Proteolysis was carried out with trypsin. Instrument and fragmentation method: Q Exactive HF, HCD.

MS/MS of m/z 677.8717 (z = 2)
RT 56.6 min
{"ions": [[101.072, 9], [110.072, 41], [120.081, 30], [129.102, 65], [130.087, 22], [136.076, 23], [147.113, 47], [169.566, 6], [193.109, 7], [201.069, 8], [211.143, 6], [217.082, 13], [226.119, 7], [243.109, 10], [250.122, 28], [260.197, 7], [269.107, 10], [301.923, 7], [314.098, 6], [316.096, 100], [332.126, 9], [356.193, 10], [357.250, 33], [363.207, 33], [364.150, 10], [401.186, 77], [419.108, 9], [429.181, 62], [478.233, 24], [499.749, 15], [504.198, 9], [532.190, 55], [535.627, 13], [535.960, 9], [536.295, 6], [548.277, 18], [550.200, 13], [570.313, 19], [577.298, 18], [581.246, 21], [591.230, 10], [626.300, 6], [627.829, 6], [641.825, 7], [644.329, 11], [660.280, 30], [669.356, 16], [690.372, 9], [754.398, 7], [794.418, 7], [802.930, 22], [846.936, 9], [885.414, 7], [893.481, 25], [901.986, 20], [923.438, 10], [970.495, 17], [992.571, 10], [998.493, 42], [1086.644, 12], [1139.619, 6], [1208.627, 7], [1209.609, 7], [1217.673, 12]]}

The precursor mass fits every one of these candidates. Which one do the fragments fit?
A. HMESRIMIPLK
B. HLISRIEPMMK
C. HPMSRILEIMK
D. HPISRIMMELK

The answer is A, HMESRIMIPLK.

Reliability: almost certain, 99%
Peaks accounted for: 110.072 (Imm-H) | 129.102 (y1-H2O) | 130.087 (y1-NH3) | 147.113 (y1) | 260.197 (y2) | 269.107 (b2) | 357.250 (y3) | 499.749 (b8²⁺) | 548.277 (b9²⁺) | 669.356 (parent-NH3²⁺) | 885.414 (b7) | 970.495 (a8) | 998.493 (b8) | 1086.644 (y9) | 1208.627 (b10) | 1217.673 (y10)